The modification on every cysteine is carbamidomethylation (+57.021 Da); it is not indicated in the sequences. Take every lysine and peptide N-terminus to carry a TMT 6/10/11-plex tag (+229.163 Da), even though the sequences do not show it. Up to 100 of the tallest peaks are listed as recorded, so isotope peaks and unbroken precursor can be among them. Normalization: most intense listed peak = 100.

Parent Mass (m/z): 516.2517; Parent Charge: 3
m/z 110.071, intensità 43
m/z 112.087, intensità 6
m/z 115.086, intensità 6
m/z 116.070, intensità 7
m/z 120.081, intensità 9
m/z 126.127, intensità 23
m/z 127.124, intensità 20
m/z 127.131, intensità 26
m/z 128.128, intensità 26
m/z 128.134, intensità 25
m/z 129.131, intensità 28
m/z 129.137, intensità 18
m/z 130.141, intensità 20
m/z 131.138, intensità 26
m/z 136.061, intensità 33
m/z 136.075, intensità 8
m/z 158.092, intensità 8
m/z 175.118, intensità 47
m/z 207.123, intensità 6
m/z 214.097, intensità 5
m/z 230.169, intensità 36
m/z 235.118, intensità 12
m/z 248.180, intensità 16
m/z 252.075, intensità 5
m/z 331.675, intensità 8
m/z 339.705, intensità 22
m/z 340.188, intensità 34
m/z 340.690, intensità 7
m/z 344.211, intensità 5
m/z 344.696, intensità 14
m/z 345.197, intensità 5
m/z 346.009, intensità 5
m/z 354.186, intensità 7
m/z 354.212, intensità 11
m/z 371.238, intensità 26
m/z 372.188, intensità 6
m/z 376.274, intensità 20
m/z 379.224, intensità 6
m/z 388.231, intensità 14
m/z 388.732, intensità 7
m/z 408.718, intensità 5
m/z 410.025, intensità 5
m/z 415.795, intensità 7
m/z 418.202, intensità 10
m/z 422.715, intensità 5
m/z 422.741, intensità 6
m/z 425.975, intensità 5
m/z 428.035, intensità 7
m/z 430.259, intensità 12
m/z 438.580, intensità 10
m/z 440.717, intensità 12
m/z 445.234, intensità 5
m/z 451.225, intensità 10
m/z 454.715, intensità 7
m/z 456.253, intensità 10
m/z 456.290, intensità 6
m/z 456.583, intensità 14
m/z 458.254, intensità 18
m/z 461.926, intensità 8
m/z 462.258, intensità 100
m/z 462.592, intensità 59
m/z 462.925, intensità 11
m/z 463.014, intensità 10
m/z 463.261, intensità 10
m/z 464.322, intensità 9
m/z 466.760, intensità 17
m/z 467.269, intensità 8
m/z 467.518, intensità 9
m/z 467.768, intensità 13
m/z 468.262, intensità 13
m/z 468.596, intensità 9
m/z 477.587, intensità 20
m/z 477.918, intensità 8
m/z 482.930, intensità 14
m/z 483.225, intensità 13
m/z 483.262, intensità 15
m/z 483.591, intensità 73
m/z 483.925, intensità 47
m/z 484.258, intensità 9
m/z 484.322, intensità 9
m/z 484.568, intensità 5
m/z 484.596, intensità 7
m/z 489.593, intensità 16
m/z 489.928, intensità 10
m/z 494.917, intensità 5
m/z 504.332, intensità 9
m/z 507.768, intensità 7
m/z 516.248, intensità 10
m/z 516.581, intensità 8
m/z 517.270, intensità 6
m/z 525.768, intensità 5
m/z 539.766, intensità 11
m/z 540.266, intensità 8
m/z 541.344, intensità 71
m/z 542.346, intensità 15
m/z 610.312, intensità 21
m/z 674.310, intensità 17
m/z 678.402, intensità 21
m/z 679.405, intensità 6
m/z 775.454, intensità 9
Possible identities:
* NNM[Oxidation]S[Phospho]PHGLPVR (confidence 99%)
Calculated monoisotopic mass: 1545.7326 Da; From protein: Metastasis-associated 1 (mta1, A0A2R8RTX5); Protein positions: 435-445; Taxon: Danio rerio; Measured neutral mass: 1545.733 Da; Order not shown by the fragments: M3-S4, P9-V10
Identified fragments: imm(H) = 110.071, imm(R-NH3) = 112.087, tag reporter = 126.127, tag reporter = 127.124, tag reporter = 127.131, tag reporter = 128.128, tag reporter = 128.134, tag reporter = 129.131, tag reporter = 129.137, tag reporter = 130.141, tag reporter = 131.138, y1-NH3 = 158.092, y1 = 175.118, cleaved tag = 230.169, y6 2+ = 339.705, b1 = 344.211, y3-NH3 = 354.212, y3 = 371.238, y7 2+ = 388.231, y7 2+ M+1 = 388.732, y8-H3PO4 2+ = 422.741, a2 = 430.259, b6-H3PO4 2+ = 454.715, b2 = 458.254, b7-H3PO4 2+ = 483.225, precursor-H3PO4 3+ = 483.591, precursor-H3PO4 3+ M+1 = 483.925, precursor-H3PO4 3+ M+2 = 484.258, y4 = 484.322, precursor-H3PO4 3+ M+3 = 484.596, precursor-CH4SO 3+ = 494.917, precursor 3+ = 516.248, precursor 3+ M+1 = 516.581, b8-H3PO4 2+ = 539.766, b8-H3PO4 2+ M+1 = 540.266, y5 = 541.344, y5 M+1 = 542.346, b4-H3PO4 = 674.310, y6 = 678.402, y6 M+1 = 679.405, y7 = 775.454

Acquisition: The biological material was derived from Danio rerio. Recorded for this sample: material: liver; extract: IMAC phosphopeptide enrichment; tmt mix: wild type and elovl6 knockout livers. The protein sample was treated with trypsin for digestion. Mass spectrometer: Q Exactive Plus. Fragmentation method: HCD.